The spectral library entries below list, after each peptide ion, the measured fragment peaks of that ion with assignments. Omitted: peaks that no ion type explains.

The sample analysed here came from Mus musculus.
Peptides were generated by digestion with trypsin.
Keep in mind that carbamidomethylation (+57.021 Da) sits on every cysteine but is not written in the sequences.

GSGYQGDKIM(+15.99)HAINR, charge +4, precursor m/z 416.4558
{"mz": 101.07, "i": 220} Imm-Q
{"mz": 110.07, "i": 208} Imm-H
{"mz": 117.07, "i": 393} a2
{"mz": 127.05, "i": 76} b2-H2O
{"mz": 136.08, "i": 999} Imm-Y
{"mz": 145.06, "i": 354} b2
{"mz": 175.12, "i": 308} y1
{"mz": 289.16, "i": 137} y2
{"mz": 305.67, "i": 76} y5 2+
{"mz": 402.25, "i": 276} y3
{"mz": 473.28, "i": 343} y4
{"mz": 499.78, "i": 87} y8 2+
{"mz": 506.92, "i": 68} y13 3+
{"mz": 507.26, "i": 75} y13 3+ M+1
{"mz": 553.80, "i": 187} y10-CH4SO 2+
{"mz": 585.80, "i": 358} y10 2+
{"mz": 610.34, "i": 261} y5
{"mz": 617.84, "i": 67} y11-CH4SO 2+
{"mz": 640.83, "i": 100} y11-H2O 2+
{"mz": 641.32, "i": 341} y11-NH3 2+
{"mz": 649.83, "i": 76} y11 2+
{"mz": 650.33, "i": 88} y11 2+ M+1
{"mz": 693.38, "i": 180} y6-CH4SO
{"mz": 757.38, "i": 61} y6
{"mz": 806.47, "i": 63} y7-CH4SO
Probability correct: 99%

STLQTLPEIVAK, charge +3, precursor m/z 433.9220
{"mz": 101.07, "i": 111} Imm-Q
{"mz": 102.06, "i": 80} Imm-E
{"mz": 129.10, "i": 544} y1-H2O
{"mz": 130.09, "i": 192} y1-NH3
{"mz": 147.11, "i": 316} y1
{"mz": 161.09, "i": 111} a2
{"mz": 189.09, "i": 151} b2
{"mz": 201.12, "i": 114} y2-NH3
{"mz": 218.15, "i": 175} y2
{"mz": 284.16, "i": 200} b3-H2O
{"mz": 317.22, "i": 251} y3
{"mz": 325.19, "i": 156} internal-TLQ-H2O
{"mz": 328.70, "i": 443} y6 2+
{"mz": 340.19, "i": 515} internal-LPE
{"mz": 343.20, "i": 144} internal-TLQ
{"mz": 430.23, "i": 93} b4
{"mz": 430.30, "i": 223} y4
{"mz": 439.26, "i": 226} internal-PEIV
{"mz": 510.29, "i": 102} internal-PEIVA
{"mz": 513.27, "i": 200} b5-H2O
{"mz": 531.28, "i": 187} b5
{"mz": 559.34, "i": 166} y5
{"mz": 656.40, "i": 999} y6
Probability correct: 99%

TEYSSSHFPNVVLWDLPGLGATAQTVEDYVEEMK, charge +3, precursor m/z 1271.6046
{"mz": 120.08, "i": 234} Imm-F
{"mz": 129.10, "i": 211} y1-H2O
{"mz": 136.08, "i": 263} Imm-Y
{"mz": 147.11, "i": 236} y1
{"mz": 155.08, "i": 514} internal-PG
{"mz": 159.09, "i": 695} Imm-W
{"mz": 203.10, "i": 209} a2
{"mz": 231.10, "i": 255} b2
{"mz": 268.16, "i": 439} internal-LPG
{"mz": 278.15, "i": 274} y2
{"mz": 396.22, "i": 279} internal-PGLGA
{"mz": 407.19, "i": 250} y3
{"mz": 415.20, "i": 739} internal-LWD
{"mz": 497.27, "i": 214} internal-PGLGAT
{"mz": 514.27, "i": 230} internal-VLWD
{"mz": 536.24, "i": 417} y4
{"mz": 625.28, "i": 566} b11 2+
{"mz": 635.31, "i": 211} y5
{"mz": 674.81, "i": 367} b12 2+
{"mz": 731.35, "i": 290} b13 2+
{"mz": 731.85, "i": 354} b13 2+ M+1
{"mz": 798.37, "i": 430} y6
{"mz": 881.89, "i": 238} b15 2+
{"mz": 913.40, "i": 275} y7
{"mz": 939.39, "i": 700} b8
{"mz": 960.96, "i": 316} y18-NH3 2+
{"mz": 969.47, "i": 999} y18 2+
{"mz": 1042.43, "i": 448} y8
{"mz": 1141.52, "i": 408} y9
{"mz": 1150.48, "i": 340} b10
{"mz": 1242.56, "i": 659} y10
{"mz": 1249.55, "i": 591} b11
{"mz": 1348.62, "i": 741} b12
{"mz": 1370.61, "i": 329} y11
{"mz": 1441.65, "i": 280} y12
{"mz": 1461.71, "i": 635} b13
{"mz": 1542.71, "i": 302} y13
{"mz": 1647.77, "i": 231} b14
{"mz": 1670.76, "i": 360} y15
{"mz": 1762.79, "i": 254} b15
{"mz": 1875.90, "i": 370} b16
{"mz": 1876.90, "i": 521} b16 M+1
{"mz": 1937.91, "i": 387} y18
{"mz": 1938.91, "i": 561} y18 M+1
Probability correct: 99%

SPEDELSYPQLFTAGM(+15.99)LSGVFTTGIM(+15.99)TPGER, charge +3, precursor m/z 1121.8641
{"mz": 120.08, "i": 431} Imm-F
{"mz": 136.08, "i": 151} Imm-Y
{"mz": 175.12, "i": 350} y1
{"mz": 185.09, "i": 115} b2
{"mz": 205.06, "i": 110} internal-GM(+15.99)
{"mz": 226.12, "i": 355} internal-PQ
{"mz": 227.10, "i": 122} internal-PE
{"mz": 314.13, "i": 111} b3
{"mz": 339.20, "i": 283} internal-PQL
{"mz": 342.13, "i": 321} internal-PED
{"mz": 377.15, "i": 124} internal-TAGM(+15.99)
{"mz": 429.16, "i": 197} b4
{"mz": 458.24, "i": 999} y4
{"mz": 471.17, "i": 338} internal-PEDE
{"mz": 486.27, "i": 123} internal-PQLF
{"mz": 540.19, "i": 126} b5-H2O
{"mz": 558.20, "i": 308} b5
{"mz": 559.28, "i": 461} y5
{"mz": 584.26, "i": 228} internal-PEDEL
{"mz": 642.32, "i": 145} y6-CH4SO
{"mz": 653.27, "i": 194} b6-H2O
{"mz": 671.29, "i": 402} b6
{"mz": 706.32, "i": 403} y6
{"mz": 740.31, "i": 254} b7-H2O
{"mz": 758.31, "i": 246} b7
{"mz": 812.43, "i": 239} y8-CH4SO
{"mz": 819.40, "i": 233} y7
{"mz": 876.42, "i": 699} y8
{"mz": 903.37, "i": 406} b8-H2O
{"mz": 913.47, "i": 205} y9-CH4SO
{"mz": 921.38, "i": 431} b8
{"mz": 977.47, "i": 472} y9
{"mz": 1014.52, "i": 235} y10-CH4SO
{"mz": 1078.52, "i": 589} y10
{"mz": 1146.50, "i": 131} b10
{"mz": 1161.59, "i": 384} y11-CH4SO
{"mz": 1207.57, "i": 120} y11-H2O
{"mz": 1225.59, "i": 783} y11
{"mz": 1259.57, "i": 140} b11
{"mz": 1317.68, "i": 193} y13-CH4SO
{"mz": 1324.66, "i": 152} y12
{"mz": 1381.68, "i": 341} y13
{"mz": 1404.72, "i": 225} y14-CH4SO
{"mz": 1468.71, "i": 297} y14
Probability correct: 99%